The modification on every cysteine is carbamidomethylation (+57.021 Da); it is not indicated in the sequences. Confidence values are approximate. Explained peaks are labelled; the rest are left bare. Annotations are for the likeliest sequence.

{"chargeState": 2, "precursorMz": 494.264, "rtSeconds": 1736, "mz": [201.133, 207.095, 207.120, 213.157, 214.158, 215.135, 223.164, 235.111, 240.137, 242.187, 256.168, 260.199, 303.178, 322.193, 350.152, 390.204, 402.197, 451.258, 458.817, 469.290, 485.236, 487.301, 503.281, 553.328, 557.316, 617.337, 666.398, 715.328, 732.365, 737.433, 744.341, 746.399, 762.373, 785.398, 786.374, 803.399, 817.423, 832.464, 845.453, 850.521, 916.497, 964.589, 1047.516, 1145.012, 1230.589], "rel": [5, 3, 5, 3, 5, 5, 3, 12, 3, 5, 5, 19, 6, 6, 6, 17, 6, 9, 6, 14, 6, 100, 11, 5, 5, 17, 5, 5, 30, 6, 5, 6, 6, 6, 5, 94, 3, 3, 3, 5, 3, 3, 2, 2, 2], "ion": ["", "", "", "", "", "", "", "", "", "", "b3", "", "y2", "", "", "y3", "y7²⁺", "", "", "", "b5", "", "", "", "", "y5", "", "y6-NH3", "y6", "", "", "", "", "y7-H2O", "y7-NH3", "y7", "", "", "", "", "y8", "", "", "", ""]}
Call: ALADNLSQR
How sure: confident
PTMs: none | Elemental formula: C40H70N14O15 | Theoretical neutral mass: 986.5145 Da | Cleavages seen: 7 of 8 | Neutral mass: 986.513 Da | Stretches of unproven order: Q8-R9

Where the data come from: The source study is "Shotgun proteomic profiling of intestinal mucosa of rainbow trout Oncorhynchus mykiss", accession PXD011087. The biological source of the sample is Oncorhynchus mykiss. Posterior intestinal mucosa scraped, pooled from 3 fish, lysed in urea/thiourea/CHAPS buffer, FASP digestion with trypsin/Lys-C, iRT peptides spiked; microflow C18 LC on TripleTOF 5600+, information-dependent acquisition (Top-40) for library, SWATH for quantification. Sample details: material: posterior intestinal mucosa; treatment: Yersinia ruckeri biotype 2 (A7959-11) bath exposure; time: 3 days post exposure; extract: FASP tryptic digest. The digest was prepared with trypsin. The experiment used TripleTOF 5600 as its mass spectrometer.